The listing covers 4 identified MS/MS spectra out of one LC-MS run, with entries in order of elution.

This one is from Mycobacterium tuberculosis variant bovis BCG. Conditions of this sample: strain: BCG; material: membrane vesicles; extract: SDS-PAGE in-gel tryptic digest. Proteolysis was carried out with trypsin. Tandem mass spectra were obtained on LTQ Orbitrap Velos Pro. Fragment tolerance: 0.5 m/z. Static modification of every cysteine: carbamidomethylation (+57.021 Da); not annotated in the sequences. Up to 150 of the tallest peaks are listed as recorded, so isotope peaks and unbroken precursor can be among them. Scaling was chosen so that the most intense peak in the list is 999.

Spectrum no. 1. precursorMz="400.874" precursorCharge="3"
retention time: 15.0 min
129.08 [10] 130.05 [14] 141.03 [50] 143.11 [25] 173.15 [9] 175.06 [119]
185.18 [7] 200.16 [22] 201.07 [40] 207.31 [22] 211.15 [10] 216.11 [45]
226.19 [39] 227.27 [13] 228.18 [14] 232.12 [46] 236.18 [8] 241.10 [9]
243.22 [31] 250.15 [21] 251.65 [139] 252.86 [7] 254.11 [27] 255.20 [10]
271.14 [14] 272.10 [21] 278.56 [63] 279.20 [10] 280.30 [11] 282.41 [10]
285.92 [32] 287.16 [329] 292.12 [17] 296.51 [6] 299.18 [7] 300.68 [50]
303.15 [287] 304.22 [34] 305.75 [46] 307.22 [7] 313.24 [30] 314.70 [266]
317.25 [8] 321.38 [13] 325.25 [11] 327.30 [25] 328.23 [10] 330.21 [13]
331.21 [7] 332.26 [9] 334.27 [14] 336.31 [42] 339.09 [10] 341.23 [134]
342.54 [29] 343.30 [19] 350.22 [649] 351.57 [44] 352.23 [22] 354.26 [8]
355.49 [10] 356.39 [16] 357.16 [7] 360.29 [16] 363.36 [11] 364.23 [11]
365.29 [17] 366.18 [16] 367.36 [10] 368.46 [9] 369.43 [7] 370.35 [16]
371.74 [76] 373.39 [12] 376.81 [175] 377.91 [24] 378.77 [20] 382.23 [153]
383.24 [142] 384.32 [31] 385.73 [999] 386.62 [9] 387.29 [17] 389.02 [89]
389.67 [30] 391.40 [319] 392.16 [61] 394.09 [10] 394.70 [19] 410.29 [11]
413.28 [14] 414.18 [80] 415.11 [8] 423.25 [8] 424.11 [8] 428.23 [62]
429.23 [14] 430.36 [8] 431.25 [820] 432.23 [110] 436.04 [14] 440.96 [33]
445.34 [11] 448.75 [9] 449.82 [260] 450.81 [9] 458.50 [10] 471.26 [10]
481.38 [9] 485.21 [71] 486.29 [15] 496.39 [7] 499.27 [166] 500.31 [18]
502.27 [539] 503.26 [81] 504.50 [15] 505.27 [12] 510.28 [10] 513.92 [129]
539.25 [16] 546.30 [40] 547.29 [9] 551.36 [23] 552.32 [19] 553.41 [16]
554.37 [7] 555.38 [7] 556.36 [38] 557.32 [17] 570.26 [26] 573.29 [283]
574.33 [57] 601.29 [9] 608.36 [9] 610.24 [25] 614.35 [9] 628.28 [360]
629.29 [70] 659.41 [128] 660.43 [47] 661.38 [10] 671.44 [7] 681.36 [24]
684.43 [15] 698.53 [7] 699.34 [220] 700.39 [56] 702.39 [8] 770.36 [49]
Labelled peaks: 175.06 [y(1)] | 303.15 [y(2)] | 431.25 [y(3)] | 502.27 [y(4)] | 251.65 [y(4)++] | 573.29 [y(5)] | 287.16 [y(5)++] | 428.23 [b(4)] | 499.27 [b(5)] | 250.15 [b(5)++] | 628.28 [b(6)] | 314.70 [b(6)++] | 699.34 [b(7)] | 350.22 [b(7)++] | 770.36 [b(8)] | 385.73 [b(8)++] | 449.82 [b(9)++] | 513.92 [b(10)++] | 414.18 [y(3)-NH3] | 485.21 [y(4)-NH3] | 610.24 [b(6)-H2O] | 681.36 [b(7)-H2O] | 341.23 [b(7)-H2O++] | 376.81 [b(8)-H2O++] | 200.16 [a(2)] | 415.11 [y(3)-NH3 isotope] | 429.23 [b(4) isotope] | 432.23 [y(3) isotope] | 486.29 [y(4)-NH3 isotope] | 500.31 [b(5) isotope] | 503.26 [y(4) isotope] | 574.33 [y(5) isotope] | 629.29 [b(6) isotope] | 700.39 [b(7) isotope]
Assignment: ARAEAEAAQQR
How sure: 99%
Mods: none
Order taken from the database: A1-E4

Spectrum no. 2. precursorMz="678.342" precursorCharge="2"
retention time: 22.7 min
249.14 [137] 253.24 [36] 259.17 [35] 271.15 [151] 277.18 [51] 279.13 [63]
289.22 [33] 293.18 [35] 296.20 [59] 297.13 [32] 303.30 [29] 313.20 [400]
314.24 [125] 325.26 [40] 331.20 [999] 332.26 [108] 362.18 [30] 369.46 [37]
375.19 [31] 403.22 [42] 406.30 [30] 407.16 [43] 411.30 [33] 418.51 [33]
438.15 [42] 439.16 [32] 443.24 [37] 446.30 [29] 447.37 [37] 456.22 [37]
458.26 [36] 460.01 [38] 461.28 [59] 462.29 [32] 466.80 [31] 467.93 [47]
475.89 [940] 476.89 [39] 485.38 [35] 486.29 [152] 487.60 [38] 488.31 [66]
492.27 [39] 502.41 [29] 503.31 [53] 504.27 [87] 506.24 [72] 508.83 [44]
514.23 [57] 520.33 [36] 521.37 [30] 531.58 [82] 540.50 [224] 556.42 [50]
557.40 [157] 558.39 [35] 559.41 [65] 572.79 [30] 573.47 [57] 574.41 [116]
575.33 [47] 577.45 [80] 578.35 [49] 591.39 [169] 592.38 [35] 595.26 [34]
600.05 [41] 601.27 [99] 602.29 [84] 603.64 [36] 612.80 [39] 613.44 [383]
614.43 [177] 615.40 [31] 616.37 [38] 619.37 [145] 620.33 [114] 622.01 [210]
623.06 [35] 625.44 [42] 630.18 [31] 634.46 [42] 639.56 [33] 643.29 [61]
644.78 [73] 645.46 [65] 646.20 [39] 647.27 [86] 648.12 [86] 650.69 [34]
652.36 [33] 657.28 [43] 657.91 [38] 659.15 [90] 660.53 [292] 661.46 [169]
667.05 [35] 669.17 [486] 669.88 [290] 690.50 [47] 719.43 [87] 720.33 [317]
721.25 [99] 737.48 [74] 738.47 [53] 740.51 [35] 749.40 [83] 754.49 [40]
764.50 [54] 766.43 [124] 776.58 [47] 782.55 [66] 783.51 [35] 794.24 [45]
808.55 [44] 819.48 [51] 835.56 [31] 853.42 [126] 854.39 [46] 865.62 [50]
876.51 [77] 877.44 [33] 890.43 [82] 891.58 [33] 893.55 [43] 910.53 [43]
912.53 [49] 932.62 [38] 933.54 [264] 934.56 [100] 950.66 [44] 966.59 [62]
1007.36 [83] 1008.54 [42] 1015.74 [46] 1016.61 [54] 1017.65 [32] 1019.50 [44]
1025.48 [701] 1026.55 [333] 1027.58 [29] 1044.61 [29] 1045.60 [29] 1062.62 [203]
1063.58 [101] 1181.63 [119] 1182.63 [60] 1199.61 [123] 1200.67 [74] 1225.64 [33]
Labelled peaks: 331.20 [y(2)] | 446.30 [y(3)] | 503.31 [y(4)] | 574.41 [y(5)] | 737.48 [y(6)] | 475.89 [y(9)++] | 540.50 [y(10)++] | 622.01 [y(11)++] | 277.18 [b(2)] | 406.30 [b(3)] | 520.33 [b(5)] | 619.37 [b(6)] | 853.42 [b(8)] | 910.53 [b(9)] | 1025.48 [b(10)] | 1181.63 [b(11)] | 313.20 [y(2)-H2O] | 486.29 [y(4)-NH3] | 719.43 [y(6)-H2O] | 720.33 [y(6)-NH3] | 933.54 [y(9)-NH3] | 259.17 [b(2)-H2O] | 601.27 [b(6)-H2O] | 1007.36 [b(10)-H2O] | 249.14 [a(2)] | 492.27 [a(5)] | 591.39 [b(11)++ or a(6)] | 669.17 [p-H2O++] | 575.33 [y(5) isotope] | 721.25 [y(6)-NH3 isotope] | 854.39 [b(8) isotope] | 934.56 [y(9)-NH3 isotope] | 1008.54 [b(10)-H2O isotope] | 1026.55 [b(10) isotope] | 1182.63 [b(11) isotope]
Assignment: LYEGGVYAGDRR
How sure: 99%
Mods: none
Order taken from the database: none

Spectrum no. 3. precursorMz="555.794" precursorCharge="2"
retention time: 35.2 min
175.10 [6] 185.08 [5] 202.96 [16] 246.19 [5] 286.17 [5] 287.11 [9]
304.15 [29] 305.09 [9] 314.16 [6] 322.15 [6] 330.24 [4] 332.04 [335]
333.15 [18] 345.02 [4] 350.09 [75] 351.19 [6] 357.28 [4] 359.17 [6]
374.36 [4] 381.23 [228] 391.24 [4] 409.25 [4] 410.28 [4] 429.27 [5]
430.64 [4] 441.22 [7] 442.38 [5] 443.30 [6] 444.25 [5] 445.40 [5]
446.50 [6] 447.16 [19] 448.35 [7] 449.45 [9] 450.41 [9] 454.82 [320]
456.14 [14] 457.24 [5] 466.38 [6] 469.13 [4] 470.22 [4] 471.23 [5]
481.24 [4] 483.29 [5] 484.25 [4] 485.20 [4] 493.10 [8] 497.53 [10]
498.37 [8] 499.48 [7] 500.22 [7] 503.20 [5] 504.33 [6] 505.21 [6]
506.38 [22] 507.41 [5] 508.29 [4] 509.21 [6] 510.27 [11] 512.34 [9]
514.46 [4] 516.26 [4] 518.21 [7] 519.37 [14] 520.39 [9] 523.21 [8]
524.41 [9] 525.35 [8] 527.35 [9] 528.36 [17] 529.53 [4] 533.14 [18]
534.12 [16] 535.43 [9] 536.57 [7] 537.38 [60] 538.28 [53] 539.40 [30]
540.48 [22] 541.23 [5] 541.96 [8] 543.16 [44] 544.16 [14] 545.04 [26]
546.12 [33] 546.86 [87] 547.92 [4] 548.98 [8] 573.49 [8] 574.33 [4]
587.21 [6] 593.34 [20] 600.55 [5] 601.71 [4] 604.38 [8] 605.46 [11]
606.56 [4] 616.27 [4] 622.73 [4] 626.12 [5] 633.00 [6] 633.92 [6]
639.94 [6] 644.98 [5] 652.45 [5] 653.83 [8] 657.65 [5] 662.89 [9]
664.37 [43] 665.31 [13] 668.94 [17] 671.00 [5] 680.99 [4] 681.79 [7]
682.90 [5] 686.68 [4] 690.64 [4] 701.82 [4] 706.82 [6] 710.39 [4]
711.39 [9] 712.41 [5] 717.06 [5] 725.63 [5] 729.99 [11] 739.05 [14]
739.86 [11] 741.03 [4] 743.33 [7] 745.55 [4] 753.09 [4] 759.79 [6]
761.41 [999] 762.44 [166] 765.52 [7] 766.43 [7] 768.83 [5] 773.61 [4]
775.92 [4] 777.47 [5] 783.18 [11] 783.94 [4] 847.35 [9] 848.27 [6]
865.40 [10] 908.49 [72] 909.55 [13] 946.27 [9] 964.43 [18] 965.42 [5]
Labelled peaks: 506.38 [y(4)] | 593.34 [y(5)] | 664.37 [y(6)] | 761.41 [y(7)] | 381.23 [y(7)++] | 908.49 [y(8)] | 454.82 [y(8)++] | 350.09 [b(3)] | 332.04 [b(3)-H2O] | 546.86 [p-H2O++] | 351.19 [b(3) isotope] | 507.41 [y(4) isotope] | 665.31 [y(6) isotope] | 762.44 [y(7) isotope] | 909.55 [y(8) isotope]
Assignment: DSFPASFIVK
How sure: 99%
Mods: none
Order taken from the database: D1-S2, F7-K10

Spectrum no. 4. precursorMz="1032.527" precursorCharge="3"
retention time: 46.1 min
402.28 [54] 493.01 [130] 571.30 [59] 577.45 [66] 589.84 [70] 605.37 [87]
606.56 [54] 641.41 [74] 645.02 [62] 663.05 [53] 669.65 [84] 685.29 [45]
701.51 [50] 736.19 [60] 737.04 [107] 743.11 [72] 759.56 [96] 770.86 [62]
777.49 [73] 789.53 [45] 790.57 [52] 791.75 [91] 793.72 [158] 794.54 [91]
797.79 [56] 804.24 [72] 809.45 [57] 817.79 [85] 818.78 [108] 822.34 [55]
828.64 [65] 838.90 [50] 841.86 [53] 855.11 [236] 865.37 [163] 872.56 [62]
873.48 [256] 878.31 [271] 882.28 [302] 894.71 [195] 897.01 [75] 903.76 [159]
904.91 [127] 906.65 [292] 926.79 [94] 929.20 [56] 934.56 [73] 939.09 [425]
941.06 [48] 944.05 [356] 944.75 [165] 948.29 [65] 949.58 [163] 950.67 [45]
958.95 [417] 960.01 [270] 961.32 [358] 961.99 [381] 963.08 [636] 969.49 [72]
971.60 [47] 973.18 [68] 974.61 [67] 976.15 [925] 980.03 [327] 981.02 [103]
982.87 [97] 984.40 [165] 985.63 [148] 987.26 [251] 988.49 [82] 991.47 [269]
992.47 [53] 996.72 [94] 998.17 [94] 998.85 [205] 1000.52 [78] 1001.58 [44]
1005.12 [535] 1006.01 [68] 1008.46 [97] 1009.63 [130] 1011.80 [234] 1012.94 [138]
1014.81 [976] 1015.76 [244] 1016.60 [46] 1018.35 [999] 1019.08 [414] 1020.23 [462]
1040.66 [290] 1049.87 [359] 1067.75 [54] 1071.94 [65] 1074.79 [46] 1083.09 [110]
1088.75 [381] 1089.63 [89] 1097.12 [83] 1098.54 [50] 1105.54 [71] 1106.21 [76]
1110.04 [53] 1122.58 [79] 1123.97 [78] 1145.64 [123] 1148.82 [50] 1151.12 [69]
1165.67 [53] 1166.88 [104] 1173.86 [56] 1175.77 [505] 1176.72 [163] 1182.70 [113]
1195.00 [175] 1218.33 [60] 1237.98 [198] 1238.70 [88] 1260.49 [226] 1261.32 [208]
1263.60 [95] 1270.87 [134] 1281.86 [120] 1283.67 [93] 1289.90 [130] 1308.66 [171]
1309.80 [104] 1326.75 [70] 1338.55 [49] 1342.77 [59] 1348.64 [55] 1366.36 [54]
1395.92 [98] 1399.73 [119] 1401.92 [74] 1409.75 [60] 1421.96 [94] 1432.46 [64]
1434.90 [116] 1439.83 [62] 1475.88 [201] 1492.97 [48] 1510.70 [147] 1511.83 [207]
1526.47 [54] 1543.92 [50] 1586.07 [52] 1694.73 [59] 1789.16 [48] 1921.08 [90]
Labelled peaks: 577.45 [y(5)] | 777.49 [y(7)] | 878.31 [y(8)] | 991.47 [y(9)] | 1088.75 [y(10)] | 1175.77 [y(11)] | 1401.92 [y(13)] | 793.72 [y(15)++] | 894.71 [y(17)++] | 1237.98 [y(24)++] | 1281.86 [y(25)++] | 736.19 [b(7)] | 948.29 [b(9)] | 1510.70 [b(15)] | 1694.73 [b(17)] | 1921.08 [b(19)] | 961.32 [b(19)++] | 1260.49 [b(25)++] | 1308.66 [b(13) or b(26)++] | 992.47 [y(9) isotope] | 1089.63 [y(10) isotope] | 1176.72 [y(11) isotope]
Assignment: YGSLISDVLAM[Oxidation]AASDPSLLSPITEAPGYLK
How sure: 90%
Mods: oxidation on M11
Order taken from the database: Y1-I5, V8-L9, A10-A13, S14-D15, P16-S17, E24-A25, P26-K30